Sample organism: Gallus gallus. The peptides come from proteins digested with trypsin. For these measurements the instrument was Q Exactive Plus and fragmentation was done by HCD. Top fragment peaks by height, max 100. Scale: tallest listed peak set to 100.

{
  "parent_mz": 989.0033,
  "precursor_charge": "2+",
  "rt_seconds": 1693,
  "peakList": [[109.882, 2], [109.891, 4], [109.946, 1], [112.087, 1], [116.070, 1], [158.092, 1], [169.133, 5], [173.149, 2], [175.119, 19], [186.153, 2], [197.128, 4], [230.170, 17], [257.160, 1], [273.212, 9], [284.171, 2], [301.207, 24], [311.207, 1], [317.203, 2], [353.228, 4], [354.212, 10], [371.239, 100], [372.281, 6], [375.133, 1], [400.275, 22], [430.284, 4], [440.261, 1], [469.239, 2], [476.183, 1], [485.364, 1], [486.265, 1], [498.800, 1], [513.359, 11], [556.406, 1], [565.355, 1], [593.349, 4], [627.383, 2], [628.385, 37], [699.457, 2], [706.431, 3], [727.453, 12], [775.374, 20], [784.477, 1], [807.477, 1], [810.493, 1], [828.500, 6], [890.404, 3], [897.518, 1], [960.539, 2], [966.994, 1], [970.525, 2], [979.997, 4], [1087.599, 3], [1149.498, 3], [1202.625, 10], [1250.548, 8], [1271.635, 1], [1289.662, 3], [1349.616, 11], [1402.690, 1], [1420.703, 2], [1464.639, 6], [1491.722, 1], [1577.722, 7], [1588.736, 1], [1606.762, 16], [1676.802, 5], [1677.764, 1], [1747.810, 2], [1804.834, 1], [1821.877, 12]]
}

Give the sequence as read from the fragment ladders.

The precursor is at m/z 989.0033, its charge is 2+, and its neutral mass is 1975.992 Da.

y fragments, read from the C-terminus, starting with one water and one proton (19.018):
y1 175.119: +156.101 = R
y3 371.239: +196.120 = a gap, perhaps P + V
y4 486.265: +115.026 = D
y ion 775.374: +289.109 = a gap, left open
y ion 890.404: +115.030 = D
y ion 1149.498: +259.094 = a gap, perhaps C(+57.02) + V, or M + Q
y ion 1250.548: +101.050 = T
y ion 1349.616: +99.068 = V
y ion 1464.639: +115.023 = D
y ion 1577.722: +113.083 = L/I
y ion 1676.802: +99.080 = V
Going from the last y ion to the whole peptide (MH+): 300.20 = A with the terminal +229.16

The b series goes from the N-terminus, and its starting value is a proton (1.007):
b1 301.207: +300.200 = A with the terminal +229.16
b2 400.275: +99.068 = V
b3 513.359: +113.084 = L/I
b4 628.385: +115.026 = D
b5 727.453: +99.068 = V
b6 828.500: +101.047 = T
b8 1087.599: +259.099 = a gap, perhaps C(+57.02) + V, or M + Q
b9 1202.625: +115.026 = D
b10 1289.662: +87.037 = S
b11 1420.703: +131.041 = M
b12 1491.722: +71.019 = A
b13 1606.762: +115.040 = D
Subtracting water and the last b ion from MH+: 352.23 = a gap, left open

That gives [TMT6plex]-AVLDVT{259.099}DSMAD{196.120}R; these steps do not settle the rest. Any L could be I.

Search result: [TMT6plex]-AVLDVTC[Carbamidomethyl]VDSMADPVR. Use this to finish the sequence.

Gap 259.099 -> C[Carbamidomethyl]V (259.099)
Gap 196.120 -> PV (196.121)
Whole peptide: calculated 1975.991 Da, measured 1975.992.

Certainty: 99%
Labelled peaks: immonium R-NH3 112.087 | y1-NH3 158.092 | int PV-CO 169.133 | y1 175.119 | int PV 197.128 | intact tag 230.170 | y2-NH3 257.160 | a1 273.212 | b1 301.207 | y3-H2O 353.228 | y3-NH3 354.212 | y3 371.239 | a2 372.281 | int C[Carbamidomethyl]VD 375.133 | b2 400.275 | y4-NH3 469.239 | int DVTC[Carbamidomethyl] 476.183 | a3 485.364 | y4 486.265 | b3 513.359 | b4 628.385 | a5 699.457 | b5 727.453 | y7 775.374 | b6-H2O 810.493 | b6 828.500 | y8 890.404 | b7-H2O 970.525 | p-H2O(2+) 979.997 | b8 1087.599 | y10 1149.498 | b9 1202.625 | y11 1250.548 | b10-H2O 1271.635 | b10 1289.662 | y12 1349.616 | b11-H2O 1402.690 | b11 1420.703 | y13 1464.639 | b12 1491.722 | y14 1577.722 | b13 1606.762 | y15 1676.802